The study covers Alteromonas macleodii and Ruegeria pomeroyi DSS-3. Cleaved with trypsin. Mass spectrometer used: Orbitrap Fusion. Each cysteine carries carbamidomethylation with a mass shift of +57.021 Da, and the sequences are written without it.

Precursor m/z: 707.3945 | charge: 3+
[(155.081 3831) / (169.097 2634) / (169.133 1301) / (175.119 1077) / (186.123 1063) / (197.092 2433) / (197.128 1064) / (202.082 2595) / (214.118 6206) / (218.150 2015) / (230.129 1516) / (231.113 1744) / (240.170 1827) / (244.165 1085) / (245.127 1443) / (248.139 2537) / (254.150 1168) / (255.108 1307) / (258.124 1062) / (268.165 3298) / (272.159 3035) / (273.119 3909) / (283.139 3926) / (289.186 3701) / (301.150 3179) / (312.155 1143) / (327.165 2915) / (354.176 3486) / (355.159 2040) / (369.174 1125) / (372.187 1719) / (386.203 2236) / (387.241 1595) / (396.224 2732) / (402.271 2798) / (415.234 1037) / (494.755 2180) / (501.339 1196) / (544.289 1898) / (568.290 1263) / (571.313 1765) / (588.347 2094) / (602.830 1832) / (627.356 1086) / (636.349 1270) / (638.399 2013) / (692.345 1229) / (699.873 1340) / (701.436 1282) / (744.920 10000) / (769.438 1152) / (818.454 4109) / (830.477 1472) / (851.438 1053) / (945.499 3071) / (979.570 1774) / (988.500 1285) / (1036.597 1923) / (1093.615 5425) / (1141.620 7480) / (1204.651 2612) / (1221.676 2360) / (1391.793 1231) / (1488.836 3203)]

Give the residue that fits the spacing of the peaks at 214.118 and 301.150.
With a residue mass of 87.032, serine (S) matches the gap of 87.032.

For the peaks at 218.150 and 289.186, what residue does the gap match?
The gap amounts to 71.036; the matching residue is alanine (A) at residue mass 71.037.

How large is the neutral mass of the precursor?
Taking the proton mass 1.00728 off the m/z and then multiplying by 3 gives 2119.162 Da.

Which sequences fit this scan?
VNSAIFPGIQGGPLMHVIAAK
Confidence: confident, 99%
Alternative assignments: none

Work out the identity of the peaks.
{"155.081": "internal-PG", "186.123": "a2+", "197.092": "b2-NH3+", "202.082": "internal-NS", "214.118": "b2+", "218.150": "y2+", "245.127": "internal-FP", "255.108": "internal-NSA-H2O", "268.165": "internal-PGI", "272.159": "y3-NH3+", "273.119": "internal-NSA", "283.139": "b3-H2O+", "289.186": "y3+", "301.150": "b3+", "354.176": "b4-H2O+", "355.159": "b4-NH3+", "372.187": "b4+", "386.203": "internal-NSAI", "396.224": "internal-PGIQ", "402.271": "y4+", "415.234": "internal-IFPG", "501.339": "y5+", "602.830": "y12-NH3++", "638.399": "y6+", "744.920": "y15++", "769.438": "y7+", "818.454": "y16++", "851.438": "b17-NH3++", "979.570": "y9+", "1036.597": "y10+", "1093.615": "y11+", "1204.651": "y12-NH3+", "1221.676": "y12+", "1391.793": "y14+", "1488.836": "y15+"}

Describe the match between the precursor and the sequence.
m/z calculated: 707.3943. Resulting error: +0.2 ppm.

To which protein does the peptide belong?
Serine hydroxymethyltransferase (glyA1, Q5LPA8, Ruegeria pomeroyi), residues 258 to 278.